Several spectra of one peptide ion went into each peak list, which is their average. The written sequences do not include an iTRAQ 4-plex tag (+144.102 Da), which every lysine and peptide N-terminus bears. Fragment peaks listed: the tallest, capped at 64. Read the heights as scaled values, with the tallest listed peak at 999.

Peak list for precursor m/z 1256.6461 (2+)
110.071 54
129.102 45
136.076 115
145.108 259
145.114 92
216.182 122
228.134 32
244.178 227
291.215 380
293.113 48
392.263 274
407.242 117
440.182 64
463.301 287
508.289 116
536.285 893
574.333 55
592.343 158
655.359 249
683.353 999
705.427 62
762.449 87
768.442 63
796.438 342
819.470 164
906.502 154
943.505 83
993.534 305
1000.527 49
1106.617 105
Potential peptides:
1. VYEFIFGENYISSGGLEATK (very strong)
Calculated mass: 2511.2777 Da | Matched intensity: 97% | Species: Plasmodium falciparum
Peak assignments: 136.076 -> imm. Y | 145.108 -> tag ion | 216.182 -> a1 | 228.134 -> GGL internal | 244.178 -> b1 | 291.215 -> y1 | 293.113 -> YE internal | 392.263 -> y2 | 407.242 -> b2 | 440.182 -> YEF internal | 463.301 -> y3 | 508.289 -> a3 | 536.285 -> b3 | 574.333 -> y4-H2O | 592.343 -> y4 | 655.359 -> a4 | 683.353 -> b4 | 705.427 -> y5 | 762.449 -> y6 | 768.442 -> a5 | 796.438 -> b5 | 819.470 -> y7 | 906.502 -> y8 | 943.505 -> b6 | 993.534 -> y9 | 1000.527 -> b7 | 1106.617 -> y10

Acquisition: Biological source: Plasmodium falciparum. The fragments were produced by HCD.